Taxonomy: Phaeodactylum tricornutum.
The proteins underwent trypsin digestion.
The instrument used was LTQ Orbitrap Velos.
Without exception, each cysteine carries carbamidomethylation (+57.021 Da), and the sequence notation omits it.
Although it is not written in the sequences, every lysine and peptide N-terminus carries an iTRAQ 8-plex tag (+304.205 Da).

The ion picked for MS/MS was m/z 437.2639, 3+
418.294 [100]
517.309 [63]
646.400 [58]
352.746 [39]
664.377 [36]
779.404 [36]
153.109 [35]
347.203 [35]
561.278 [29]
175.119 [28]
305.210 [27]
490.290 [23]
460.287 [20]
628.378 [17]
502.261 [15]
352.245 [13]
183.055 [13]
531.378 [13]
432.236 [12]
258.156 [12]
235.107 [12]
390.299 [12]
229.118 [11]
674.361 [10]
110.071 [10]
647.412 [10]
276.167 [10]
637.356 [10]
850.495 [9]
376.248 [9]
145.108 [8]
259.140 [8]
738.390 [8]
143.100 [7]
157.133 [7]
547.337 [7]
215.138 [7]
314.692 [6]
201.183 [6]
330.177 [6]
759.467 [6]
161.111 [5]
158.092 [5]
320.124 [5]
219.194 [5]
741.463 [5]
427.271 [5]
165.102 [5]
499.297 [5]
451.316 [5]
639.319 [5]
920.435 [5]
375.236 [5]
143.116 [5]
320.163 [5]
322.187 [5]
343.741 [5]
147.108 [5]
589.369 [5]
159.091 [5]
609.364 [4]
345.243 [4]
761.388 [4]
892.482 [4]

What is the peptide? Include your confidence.
1. IIDFGLATR, probability 99%

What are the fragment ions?
175.119  y1+
276.167  y2+
347.203  y3+
460.287  y4+
517.309  y5+
664.377  y6+
779.404  y7+
892.482  y8+
418.294  b1+
531.378  b2+
646.400  b3+
850.495  b5+
158.092  y1-NH3+
258.156  y2-H2O+
259.140  y2-NH3+
330.177  y3-NH3+
165.102  y3-H2O++
499.297  y5-H2O+
761.388  y7-H2O+
390.299  a1+
229.118  int ID
320.124  int DFG
305.210  whole tag

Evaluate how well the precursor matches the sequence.
The theoretical m/z is 437.2642, which gives an error of -0.7 ppm.

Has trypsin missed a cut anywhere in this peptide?
The peptide contains none.

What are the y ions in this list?
y1, y2, y3, y4, y5, y6, y7 and y8.

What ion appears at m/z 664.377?
That peak, m/z 664.377, is y6+: the last 6 residues (FGLATR), charge 1+.